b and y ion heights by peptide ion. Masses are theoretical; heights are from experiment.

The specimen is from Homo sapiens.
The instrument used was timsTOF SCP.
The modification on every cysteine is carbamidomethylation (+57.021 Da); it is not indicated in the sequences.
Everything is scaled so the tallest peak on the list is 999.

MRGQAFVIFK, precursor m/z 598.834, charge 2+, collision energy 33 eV
790.403 999 "b7"
691.334 614 "b6"
407.265 517 "y3"
903.487 500 "b8"
294.181 494 "y2"
544.266 482 "b5"
506.334 448 "y4"
724.439 344 "y6"
653.402 316 "y5"

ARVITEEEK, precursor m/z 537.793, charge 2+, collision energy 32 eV
799.431 999 "b7"
670.388 859 "b6"
405.198 627 "y3"
327.214 548 "b3"
928.473 519 "b8"
541.346 449 "b5"
276.155 379 "y2"
440.298 353 "b4"
635.288 332 "y5"
534.241 287 "y4"
847.441 254 "y7"
228.146 124 "b2"
748.372 87 "y6"

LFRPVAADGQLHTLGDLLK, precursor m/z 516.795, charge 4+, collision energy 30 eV
545.329 999 "y5"
528.285 925 "b10^2"
448.764 909 "y8^2"
597.846 827 "y11^2"
846.447 794 "b16^2"
690.878 778 "y13^2"
658.413 761 "y6"
373.281 745 "y3"
684.419 745 "b6"
1009.604 557 "y9"
417.261 532 "b3"
896.520 508 "y8"
759.461 475 "y7"
1055.563 475 "b10"
1309.711 475 "y12"
613.382 303 "b5"

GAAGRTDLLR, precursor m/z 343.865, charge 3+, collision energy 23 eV
451.264 999 "y8^2"
415.746 918 "y7^2"
486.783 462 "y9^2"
387.235 440 "y6^2"
413.226 403 "b5"
401.287 370 "y3"
629.300 303 "b7"
617.362 292 "y5"
516.314 229 "y4"
200.103 33 "b3"

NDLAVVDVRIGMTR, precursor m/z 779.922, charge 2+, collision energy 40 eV
414.198 999 "b4"
832.482 922 "y7"
343.161 878 "b3"
727.362 856 "b7"
407.207 834 "y3"
612.335 692 "b6"
1145.646 582 "y10"
513.267 274 "b5"